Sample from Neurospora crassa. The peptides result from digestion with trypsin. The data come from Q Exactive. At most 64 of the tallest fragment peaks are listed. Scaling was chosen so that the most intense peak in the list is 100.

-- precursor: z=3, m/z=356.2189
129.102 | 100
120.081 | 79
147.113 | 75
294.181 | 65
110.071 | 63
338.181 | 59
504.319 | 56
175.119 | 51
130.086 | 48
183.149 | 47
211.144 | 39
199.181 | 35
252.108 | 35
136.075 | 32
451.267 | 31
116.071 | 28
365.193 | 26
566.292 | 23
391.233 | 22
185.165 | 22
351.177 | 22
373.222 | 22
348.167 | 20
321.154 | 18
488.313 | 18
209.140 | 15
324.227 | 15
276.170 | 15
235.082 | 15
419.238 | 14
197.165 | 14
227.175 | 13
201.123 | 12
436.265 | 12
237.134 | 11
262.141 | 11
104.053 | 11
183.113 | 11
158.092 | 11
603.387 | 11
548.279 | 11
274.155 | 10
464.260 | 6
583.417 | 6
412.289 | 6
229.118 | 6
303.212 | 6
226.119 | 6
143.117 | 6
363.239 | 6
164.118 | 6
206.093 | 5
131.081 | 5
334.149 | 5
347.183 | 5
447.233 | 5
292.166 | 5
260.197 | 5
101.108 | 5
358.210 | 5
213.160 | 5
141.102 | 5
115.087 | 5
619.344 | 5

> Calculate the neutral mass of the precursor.
The calculation (m/z − 1.00728) × 3 returns 1065.635 Da.

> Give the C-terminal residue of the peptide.
Lysine, i.e. K.

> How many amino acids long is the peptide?
9 residues.

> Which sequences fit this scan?
VLNHVPLFK, almost certain

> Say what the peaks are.
147.113 = y(1), 294.181 = y(2), 504.319 = y(4), 603.387 = y(5), 213.160 = b(2), 464.260 = b(4), 129.102 = y(1)-H2O, 130.086 = y(1)-NH3, 276.170 = y(2)-H2O, 419.238 = y(7)-NH3²⁺, 447.233 = b(4)-NH3, 185.165 = a(2), 436.265 = a(4), 351.177 = int NHV, 358.210 = int PLF, 365.193 = int LNH, 101.108 = imm. K, 110.071 = imm. H, 120.081 = imm. F

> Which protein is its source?
Nup53p-like protein (NCU02025, Q1K924), residues 378 to 386.

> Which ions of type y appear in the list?
y1, y2, y4 and y5.